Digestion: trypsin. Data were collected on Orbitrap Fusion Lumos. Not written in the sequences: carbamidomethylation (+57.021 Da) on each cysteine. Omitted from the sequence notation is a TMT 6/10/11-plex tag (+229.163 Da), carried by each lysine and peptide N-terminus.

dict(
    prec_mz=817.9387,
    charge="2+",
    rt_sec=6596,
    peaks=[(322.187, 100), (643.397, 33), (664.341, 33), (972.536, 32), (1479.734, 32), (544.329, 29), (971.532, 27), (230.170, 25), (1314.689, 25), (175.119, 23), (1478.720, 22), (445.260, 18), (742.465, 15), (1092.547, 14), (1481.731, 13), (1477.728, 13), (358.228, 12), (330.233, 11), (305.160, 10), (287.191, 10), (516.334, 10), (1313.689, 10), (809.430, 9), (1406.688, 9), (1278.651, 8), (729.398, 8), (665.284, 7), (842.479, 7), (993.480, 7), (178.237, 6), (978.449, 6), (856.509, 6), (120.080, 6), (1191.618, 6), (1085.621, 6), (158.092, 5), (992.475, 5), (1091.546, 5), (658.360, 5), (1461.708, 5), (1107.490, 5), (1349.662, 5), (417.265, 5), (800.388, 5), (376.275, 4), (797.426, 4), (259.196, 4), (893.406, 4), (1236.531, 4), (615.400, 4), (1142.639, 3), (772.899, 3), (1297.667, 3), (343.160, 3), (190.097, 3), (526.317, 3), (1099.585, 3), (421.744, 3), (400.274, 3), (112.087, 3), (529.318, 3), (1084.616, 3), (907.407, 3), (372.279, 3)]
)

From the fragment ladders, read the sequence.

A neutral mass of 1633.863 Da follows from the precursor at m/z 817.9387 with charge 2+.

y ladder as read from the C-terminus, with water plus a proton (19.018) as the base:
y1 175.119: +156.101 = R
y2 322.187: +147.068 = F
y? 664.341: +342.154 = an unread stretch
y? 893.406: +229.065 = a mass that would fit D + N
y? 992.475: +99.069 = V
y? 1091.546: +99.071 = V
Subtracting the last y ion from MH+: 543.32 = an unread stretch

b ions in order from the N-terminus, measured from a proton (1.007):
b1 287.191: +286.184 = G with the terminal +229.16
b2 358.228: +71.037 = A
b3 445.260: +87.032 = S
b4 544.329: +99.069 = V
b5 643.397: +99.068 = V
b6 742.465: +99.068 = V
b7 856.509: +114.044 = N
b8 971.532: +115.023 = D
b9 1084.616: +113.084 = L/I
b? 1313.689: +229.073 = a mass that would fit D + N
Subtract the last b ion from the whole peptide (MH+, less water): 303.17 = a mass that would fit F + R

From these steps alone: GASVVVNDL<229.073>FR. Read L as L or I.

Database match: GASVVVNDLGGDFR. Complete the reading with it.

GGD weighs 229.070, for the gap of 229.073.
Total: 1633.863 Da calculated, 1633.863 Da from the precursor.

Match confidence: 99%
Annotation: y(2) = 322.187, b(5) = 643.397, y(6) = 664.341, b(8)+i = 972.536, b(4) = 544.329, b(8) = 971.532, intact tag = 230.170, y(1) = 175.119, b(3) = 445.260, b(6) = 742.465, b(2) = 358.228, a(2) = 330.233, y(2)-17 = 305.160, b(1) = 287.191, a(4) = 516.334, b(12) = 1313.689, p-17(2+) = 809.430, b(7) = 856.509, immonium F = 120.080, y(1)-17 = 158.092, y(9) = 992.475, y(10) = 1091.546, a(3) = 417.265, a(1) = 259.196, y(8) = 893.406, a(5) = 615.400, int NDL = 343.160, b(4)-18 = 526.317, immonium R-17 = 112.087, b(9) = 1084.616